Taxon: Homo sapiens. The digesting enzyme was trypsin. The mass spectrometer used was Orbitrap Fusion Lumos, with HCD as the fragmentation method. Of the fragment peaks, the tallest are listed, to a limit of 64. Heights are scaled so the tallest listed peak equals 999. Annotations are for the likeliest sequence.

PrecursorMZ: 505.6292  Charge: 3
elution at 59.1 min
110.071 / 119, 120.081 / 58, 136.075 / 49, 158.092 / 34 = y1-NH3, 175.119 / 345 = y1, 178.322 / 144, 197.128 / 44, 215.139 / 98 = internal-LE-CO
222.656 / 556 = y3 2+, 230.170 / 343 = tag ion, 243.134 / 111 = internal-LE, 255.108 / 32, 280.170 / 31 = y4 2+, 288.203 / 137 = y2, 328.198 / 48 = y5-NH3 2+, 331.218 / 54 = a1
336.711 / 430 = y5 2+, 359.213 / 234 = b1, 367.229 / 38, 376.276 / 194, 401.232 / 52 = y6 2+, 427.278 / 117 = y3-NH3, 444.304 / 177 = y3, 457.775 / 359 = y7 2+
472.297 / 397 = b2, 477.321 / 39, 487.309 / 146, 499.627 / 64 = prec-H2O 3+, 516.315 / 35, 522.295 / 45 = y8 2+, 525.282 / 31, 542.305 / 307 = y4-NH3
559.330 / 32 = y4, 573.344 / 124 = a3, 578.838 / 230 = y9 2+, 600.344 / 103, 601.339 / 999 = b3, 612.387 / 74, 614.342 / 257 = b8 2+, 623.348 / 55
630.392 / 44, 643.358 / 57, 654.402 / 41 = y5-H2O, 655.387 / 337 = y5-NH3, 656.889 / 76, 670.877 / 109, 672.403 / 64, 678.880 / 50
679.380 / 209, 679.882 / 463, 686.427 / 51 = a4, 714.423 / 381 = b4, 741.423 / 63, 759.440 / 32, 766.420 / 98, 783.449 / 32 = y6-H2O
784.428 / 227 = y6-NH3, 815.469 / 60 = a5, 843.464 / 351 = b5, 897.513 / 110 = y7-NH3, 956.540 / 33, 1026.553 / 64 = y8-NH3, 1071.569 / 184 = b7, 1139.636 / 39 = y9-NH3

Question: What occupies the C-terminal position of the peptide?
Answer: Arginine (R).

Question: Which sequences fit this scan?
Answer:
* [+229.1629]-ELELELDRLR | confident, 99%

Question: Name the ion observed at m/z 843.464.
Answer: You are looking at b5 at m/z 843.464, which corresponds to the first 5 residues (ELELE), charge 1+.